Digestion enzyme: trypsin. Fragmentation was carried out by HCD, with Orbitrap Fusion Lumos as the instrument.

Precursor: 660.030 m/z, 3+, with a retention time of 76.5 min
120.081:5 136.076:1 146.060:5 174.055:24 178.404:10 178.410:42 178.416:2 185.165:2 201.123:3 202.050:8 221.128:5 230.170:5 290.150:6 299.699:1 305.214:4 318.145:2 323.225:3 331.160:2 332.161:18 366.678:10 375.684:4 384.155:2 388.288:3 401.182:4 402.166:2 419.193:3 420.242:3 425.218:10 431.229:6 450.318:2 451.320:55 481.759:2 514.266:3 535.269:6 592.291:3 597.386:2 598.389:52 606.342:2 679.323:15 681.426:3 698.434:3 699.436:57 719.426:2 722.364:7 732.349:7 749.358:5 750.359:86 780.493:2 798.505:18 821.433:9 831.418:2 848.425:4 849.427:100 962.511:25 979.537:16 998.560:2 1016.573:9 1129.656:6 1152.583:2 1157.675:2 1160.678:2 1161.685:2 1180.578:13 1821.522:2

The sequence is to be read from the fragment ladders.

At charge 3+, a precursor m/z of 660.030 gives a neutral mass of 1977.068 Da.

y series, C-terminal end first, starting from the mass of water plus a proton (19.018):
y1 451.320: +432.302 = K(+304.21)
y2 598.389: +147.069 = F
y3 699.436: +101.047 = T
y4 798.505: +99.069 = V
y(n) 1016.573: +218.068 = a gap consistent with A + M(+15.99), or M + S
y(n) 1129.656: +113.083 = L/I
Spacing between the final y ion and MH+: 848.42 = an unresolved gap

b ladder, starting at 1.007 for a proton, read from the N-terminus:
b1 420.242: +419.235 = D with the terminal +304.21
b2 535.269: +115.027 = D
b3 592.291: +57.022 = G
b4 679.323: +87.032 = S
b5 750.359: +71.036 = A
b6 849.427: +99.068 = V
b7 962.511: +113.084 = L/I
b(n) 1180.578: +218.067 = a gap consistent with A + M(+15.99), or M + S

From these steps alone: [+304.2071]-DDGSAVL[218.067 Da]VTFK[+304.2071]. Leu and Ile weigh the same, so both are written L.

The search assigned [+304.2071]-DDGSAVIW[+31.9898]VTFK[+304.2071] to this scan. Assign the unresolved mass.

W[+31.9898] accounts for the 218.067 gap (calc. 218.069).
Its calculated mass is 1977.070 Da, and the precursor gives 1977.068.

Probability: 0.90
Labelled peaks: [(120.081, "Imm-F"), (201.123, "int. VT"), (290.150, "int. W[+31.9898]V-CO"), (299.699, "y2²⁺"), (305.214, "cleaved tag"), (318.145, "int. W[+31.9898]V"), (332.161, "int. IW[+31.9898]"), (401.182, "int. W[+31.9898]VT-H2O"), (419.193, "int. W[+31.9898]VT"), (420.242, "b1"), (431.229, "int. VIW[+31.9898]"), (451.320, "y1"), (535.269, "b2"), (592.291, "b3"), (598.389, "y2"), (679.323, "b4"), (681.426, "y3-H2O"), (699.436, "y3"), (722.364, "a5"), (732.349, "b5-H2O"), (750.359, "b5"), (780.493, "y4-H2O"), (798.505, "y4"), (821.433, "a6"), (831.418, "b6-H2O"), (849.427, "b6"), (962.511, "b7"), (998.560, "y5-H2O"), (1016.573, "y5"), (1129.656, "y6"), (1152.583, "a8"), (1180.578, "b8")]